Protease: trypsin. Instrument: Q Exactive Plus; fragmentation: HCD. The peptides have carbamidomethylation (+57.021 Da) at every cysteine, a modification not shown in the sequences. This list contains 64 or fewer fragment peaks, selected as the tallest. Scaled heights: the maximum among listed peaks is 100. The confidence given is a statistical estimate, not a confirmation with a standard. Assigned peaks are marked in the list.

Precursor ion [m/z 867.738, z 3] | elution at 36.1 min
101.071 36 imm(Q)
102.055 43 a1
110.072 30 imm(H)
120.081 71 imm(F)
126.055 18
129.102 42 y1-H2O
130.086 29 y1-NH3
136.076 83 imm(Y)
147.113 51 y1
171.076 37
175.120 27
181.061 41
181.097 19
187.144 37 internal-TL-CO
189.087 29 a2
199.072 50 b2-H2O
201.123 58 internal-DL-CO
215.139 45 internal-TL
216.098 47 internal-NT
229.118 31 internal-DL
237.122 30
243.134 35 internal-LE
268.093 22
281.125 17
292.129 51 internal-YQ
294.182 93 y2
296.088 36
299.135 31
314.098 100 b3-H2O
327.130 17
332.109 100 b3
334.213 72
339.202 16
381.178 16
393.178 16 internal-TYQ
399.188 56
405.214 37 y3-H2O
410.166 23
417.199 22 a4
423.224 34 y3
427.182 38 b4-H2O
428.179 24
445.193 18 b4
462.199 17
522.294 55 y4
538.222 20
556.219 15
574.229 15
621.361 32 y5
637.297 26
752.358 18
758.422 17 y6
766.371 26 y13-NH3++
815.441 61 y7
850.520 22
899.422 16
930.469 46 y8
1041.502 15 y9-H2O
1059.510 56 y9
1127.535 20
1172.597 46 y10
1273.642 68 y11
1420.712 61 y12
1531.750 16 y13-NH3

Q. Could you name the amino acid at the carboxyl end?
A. Lysine, written K.

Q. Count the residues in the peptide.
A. It contains 22 residues.

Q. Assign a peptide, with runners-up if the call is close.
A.
1. ESDLENTTYQFTLEDGHVVEFK (0.99)

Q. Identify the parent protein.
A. Vitamin B12-dependent ribonucleotide reductase (A1353_15820, A0A177MCM3, Methylomonas methanica), residues 666 to 687 (shared; other genes: 5).